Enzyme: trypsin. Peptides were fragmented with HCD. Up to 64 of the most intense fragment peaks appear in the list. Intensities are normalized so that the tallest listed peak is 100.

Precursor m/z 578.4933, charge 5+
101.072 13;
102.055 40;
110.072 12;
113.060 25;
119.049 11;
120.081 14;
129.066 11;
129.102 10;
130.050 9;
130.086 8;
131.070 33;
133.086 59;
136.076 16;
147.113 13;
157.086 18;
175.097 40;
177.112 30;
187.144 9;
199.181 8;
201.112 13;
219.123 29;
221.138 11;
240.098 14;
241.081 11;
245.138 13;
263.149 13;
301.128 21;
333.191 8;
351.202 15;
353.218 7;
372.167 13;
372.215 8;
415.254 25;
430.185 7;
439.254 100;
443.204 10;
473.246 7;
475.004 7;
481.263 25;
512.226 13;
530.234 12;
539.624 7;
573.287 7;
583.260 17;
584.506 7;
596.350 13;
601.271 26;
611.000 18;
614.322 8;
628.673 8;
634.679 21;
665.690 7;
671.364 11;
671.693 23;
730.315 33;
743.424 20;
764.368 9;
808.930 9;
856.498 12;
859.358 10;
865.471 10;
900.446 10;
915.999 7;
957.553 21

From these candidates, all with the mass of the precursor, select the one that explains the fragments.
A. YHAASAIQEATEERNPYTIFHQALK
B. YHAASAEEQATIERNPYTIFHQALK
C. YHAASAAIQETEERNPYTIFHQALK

YHAASAEEQATIERNPYTIFHQALK, listed as B.

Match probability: 99%
Fragment assignments:
ion	m/z
Imm-Q	101.072
Imm-E	102.055
Imm-H	110.072
Imm-F	120.081
y1-H2O	129.102
y1-NH3	130.086
Imm-Y	136.076
y1	147.113
b2	301.128
b3	372.167
y6++	372.215
b8++	430.185
b4	443.204
b5-H2O	512.226
b5	530.234
y13+++	539.624
b6-H2O	583.260
y5	596.350
b6	601.271
y15+++	611.000
y16+++	634.679
b7	730.315
y6	743.424
y13++	808.930
y7	856.498
b8	859.358
y14++	865.471
y15++	915.999
y8	957.553